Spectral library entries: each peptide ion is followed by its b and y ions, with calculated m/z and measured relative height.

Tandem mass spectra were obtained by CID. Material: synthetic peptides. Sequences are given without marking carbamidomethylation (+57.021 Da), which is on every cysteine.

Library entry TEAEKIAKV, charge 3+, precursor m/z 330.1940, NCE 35
'231.0975' '18' <b2> | '280.1397' '4' <b5++> | '302.1347' '1' <b3> | '317.2183' '5' <y3> | '344.2236' '1' <y6++> |
'379.7422' '100' <y7++> | '430.3024' '3' <y4> | '431.1772' '2' <b4> | '436.2478' '6' <b8++> | '444.2635' '26' <y8++> |
'559.2722' '2' <b5>

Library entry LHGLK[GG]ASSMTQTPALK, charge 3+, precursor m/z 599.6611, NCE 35
'211.1315' '6' <b4++> | '214.6470' '3' <y4++> | '251.1503' '43' <b2> | '260.1969' '8' <y2> | '265.1708' '1' <y5++> |
'308.1717' '7' <b3> | '329.2001' '3' <y6++> | '331.2340' '8' <y3> | '332.2005' '8' <b5++> | '367.7190' '9' <b6++> |
'379.7240' '21' <y7++> | '411.2350' '19' <b7++> | '421.2558' '15' <b4> | '428.2867' '58' <y4> | '445.2442' '44' <y8++> |
'454.7511' '19' <b8++> | '488.7602' '7' <y9++> | '520.2713' '48' <b9++> | '529.3344' '52' <y5> | '532.2762' '13' <y10++> |
'567.7948' '31' <y11++> | '570.7952' '29' <b10++> | '634.8244' '16' <b11++> | '657.3930' '62' <y6> | '663.3937' '17' <b5> |
'685.3483' '40' <b12++> | '688.8638' '13' <y12++> | '734.4308' '22' <b6> | '745.4058' '13' <y13++> | '758.4407' '100' <y7> |
'769.3932' '19' <b14++> | '773.9165' '84' <y14++> | '821.4628' '15' <b7> | '825.9352' '24' <b15++> | '842.4460' '12' <y15++> |
'889.4811' '22' <y8> | '908.4948' '10' <b8> | '976.5132' '13' <y9> | '1039.5353' '6' <b9> | '1063.5452' '7' <y10> |
'1134.5823' '3' <y11>

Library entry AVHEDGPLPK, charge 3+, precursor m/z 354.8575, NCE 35
'147.1128' '10' <y1> | '171.1128' '6' <b2> | '227.6548' '65' <y4++> | '244.1656' '100' <y2> | '256.1656' '16' <y5++> |
'276.6243' '19' <b5++> | '305.1350' '19' <b6++> | '308.1717' '6' <b3> | '410.2034' '16' <b8++> | '437.2143' '13' <b4> |
'446.7298' '77' <y8++> | '454.3024' '35' <y4> | '458.7298' '6' <b9++> | '496.2640' '32' <y9++> | '511.3239' '13' <y5> |
'552.2413' '10' <b5> | '609.2627' '32' <b6>

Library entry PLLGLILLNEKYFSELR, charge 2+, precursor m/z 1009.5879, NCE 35
'288.2030' '4' <y2> | '324.2282' '4' <b3> | '381.2496' '9' <b4> | '417.2456' '4' <y3> | '494.3337' '32' <b5> |
'504.2776' '10' <y4> | '593.2986' '2' <y9++> | '602.8868' '3' <b11++> | '607.4178' '38' <b6> | '649.8406' '3' <y10++> |
'651.3461' '19' <y5> | '706.3826' '4' <y11++> | '720.5018' '36' <b7> | '757.9527' '1' <b13++> | '762.9247' '8' <y12++> |
'801.4687' '1' <b14++> | '814.4094' '46' <y6> | '819.4667' '5' <y13++> | '833.5859' '17' <b8> | '847.9774' '16' <y14++> |
'865.9900' '8' <b15++> | '904.5195' '49' <y15++> | '922.5320' '3' <b16++> | '942.5043' '34' <y7> | '947.6288' '7' <b9> |
'961.0615' '11' <y16++> | '1071.5470' '23' <y8> | '1076.6714' '11' <b10> | '1185.5898' '93' <y9> | '1204.7664' '12' <b11> |
'1298.6740' '78' <y10> | '1367.8297' '13' <b12> | '1411.7579' '100' <y11> | '1514.8981' '11' <b13> | '1524.8420' '36' <y12> |
'1601.9302' '4' <b14> | '1637.9261' '4' <y13> | '1694.9476' '10' <y14> | '1730.9728' '7' <b15> | '1808.0316' '3' <y15> |
'1844.0568' '7' <b16>

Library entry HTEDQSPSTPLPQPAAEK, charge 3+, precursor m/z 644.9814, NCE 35
'258.1448' '2' <y5++> | '276.1554' '6' <y2> | '347.1925' '3' <y3> | '349.6407' '1' <b6++> | '368.1565' '1' <b3> |
'370.7005' '38' <y7++> | '398.1670' '4' <b7++> | '427.2425' '2' <y8++> | '441.6830' '2' <b8++> | '475.7689' '94' <y9++> |
'483.1834' '53' <b4> | '492.2069' '8' <b9++> | '515.2824' '24' <y5> | '526.2928' '14' <y10++> | '540.7333' '14' <b10++> |
'597.2753' '51' <b11++> | '611.2420' '10' <b5> | '618.3351' '40' <y12++> | '661.8512' '4' <y13++> | '698.2740' '33' <b6> |
'709.8309' '30' <b13++> | '740.3937' '100' <y7> | '758.3574' '2' <b14++> | '793.8759' '7' <b15++> | '795.3268' '1' <b7> |
'829.3945' '26' <b16++> | '853.4778' '6' <y8> | '882.3588' '8' <b8> | '893.9158' '10' <b17++> | '950.5306' '77' <y9> |
'983.4065' '44' <b9> | '1051.5782' '4' <y10> | '1193.5433' '11' <b11>

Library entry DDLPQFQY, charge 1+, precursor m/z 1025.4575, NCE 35
'457.2082' '4' <y3> | '569.2566' '4' <b5> | '585.2667' '6' <y4> | '682.3195' '100' <y5> | '716.3250' '25' <b6> |
'795.4036' '9' <y6> | '844.3835' '41' <b7>

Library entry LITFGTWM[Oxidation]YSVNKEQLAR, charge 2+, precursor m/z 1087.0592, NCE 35
'487.2987' '22' <y4> | '616.3413' '22' <y5> | '744.4363' '22' <y6> | '821.4063' '11' <y13++> | '849.9171' '33' <y14++> |
'858.4792' '56' <y7> | '923.4512' '44' <y15++> | '957.5476' '22' <y8> | '973.9751' '100' <y16++> | '1044.5796' '78' <y9> |
'1207.6429' '67' <y10> | '1354.6783' '44' <y11> | '1540.7577' '22' <y12> | '1686.8196' '11' <b14> | '1698.8268' '22' <y14>

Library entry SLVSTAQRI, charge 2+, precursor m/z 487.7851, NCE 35
'201.1234' '43' <b2> | '288.2030' '14' <y2> | '300.1918' '38' <b3> | '387.2238' '51' <b4> | '416.2616' '25' <y3> |
'422.2378' '45' <b8++> | '444.2691' '1' <y8++> | '559.3086' '9' <b6> | '588.3464' '26' <y5> | '675.3784' '100' <y6> |
'687.3672' '6' <b7> | '774.4468' '46' <y7> | '843.4683' '8' <b8>

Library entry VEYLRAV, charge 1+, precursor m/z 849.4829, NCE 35
'345.2245' '2' <y3> | '392.1816' '13' <b3> | '458.3085' '2' <y4> | '505.2657' '4' <b4> | '621.3719' '100' <y5> |
'661.3668' '49' <b5> | '732.4039' '19' <b6> | '750.4145' '54' <y6>